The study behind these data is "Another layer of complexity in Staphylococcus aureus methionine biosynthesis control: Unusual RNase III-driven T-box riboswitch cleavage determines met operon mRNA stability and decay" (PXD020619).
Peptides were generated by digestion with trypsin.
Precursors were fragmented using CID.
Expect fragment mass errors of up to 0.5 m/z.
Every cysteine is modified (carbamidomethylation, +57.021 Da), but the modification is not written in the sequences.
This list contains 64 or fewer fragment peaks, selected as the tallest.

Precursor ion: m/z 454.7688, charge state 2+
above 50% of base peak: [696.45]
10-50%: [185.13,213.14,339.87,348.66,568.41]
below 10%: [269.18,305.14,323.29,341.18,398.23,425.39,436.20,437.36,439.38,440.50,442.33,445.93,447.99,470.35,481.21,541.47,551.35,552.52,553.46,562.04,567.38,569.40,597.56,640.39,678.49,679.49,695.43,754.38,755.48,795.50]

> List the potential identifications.
* LVQEVANK(+8.01), 0.99

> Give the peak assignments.
185.13 a2
213.14 b2
269.18 y2
341.18 b3
348.66 y6++
398.23 y7++
439.38 y4
445.93 precursor-H2O++
470.35 b4
568.41 y5
640.39 b6
678.49 y6-H2O
679.49 y6-NH3
696.45 y6
795.50 y7

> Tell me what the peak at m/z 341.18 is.
Ion b3 is the peak at m/z 341.18: the first 3 residues (LVQ), charge 1+.

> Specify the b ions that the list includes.
b2, b3, b4 and b6.

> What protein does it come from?
Chaperonin GroEL (groEL, A6QIM7), residues 72 to 79.